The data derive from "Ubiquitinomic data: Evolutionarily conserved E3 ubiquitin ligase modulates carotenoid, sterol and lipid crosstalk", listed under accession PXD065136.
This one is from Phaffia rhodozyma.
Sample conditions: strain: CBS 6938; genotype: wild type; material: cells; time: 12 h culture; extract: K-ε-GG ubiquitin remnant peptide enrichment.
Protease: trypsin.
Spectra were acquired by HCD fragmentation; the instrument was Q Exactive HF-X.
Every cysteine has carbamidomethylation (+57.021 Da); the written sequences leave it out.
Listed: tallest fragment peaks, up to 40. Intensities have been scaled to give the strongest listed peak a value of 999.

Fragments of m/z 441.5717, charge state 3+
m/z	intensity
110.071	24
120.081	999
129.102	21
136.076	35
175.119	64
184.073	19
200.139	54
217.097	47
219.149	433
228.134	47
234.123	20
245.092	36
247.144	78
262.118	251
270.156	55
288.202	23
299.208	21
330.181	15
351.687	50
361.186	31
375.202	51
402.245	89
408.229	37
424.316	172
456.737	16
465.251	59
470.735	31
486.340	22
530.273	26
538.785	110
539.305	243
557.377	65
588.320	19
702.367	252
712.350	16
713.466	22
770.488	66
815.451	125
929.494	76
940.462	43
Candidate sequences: {"FVFNLYHNIR": "99%"}
Chemical formula: C64H91N17O14
Intensity explained: 85%
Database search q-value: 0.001
Protein: Methylenetetrahydrofolate dehydrogenase (Nad ) (A0A0F7SYS6)
Observed mass: 1321.693 Da
Specificity: one end was not made by the enzyme
Order not shown by the fragments: none
Ions assigned: 120.081 = F immonium | 219.149 = a2 | 702.367 = y5 | 262.118 = internal FN | 539.305 = y4 | 815.451 = y6 | 538.785 = y8(2+) | 402.245 = y3 | 247.144 = b2 | 929.494 = y7 | 175.119 = y1 | 465.251 = y7(2+) | 270.156 = y4(2+) | 200.139 = internal NL-CO | 375.202 = internal FNL | 351.687 = y5(2+) | 228.134 = internal NL | 408.229 = y6(2+) | 136.076 = Y immonium | 361.186 = internal VFN | 530.273 = y8-NH3(2+) | 110.071 = H immonium | 288.202 = y2 | 234.123 = internal FN-CO | 588.320 = y9(2+) | 456.737 = y7-NH3(2+)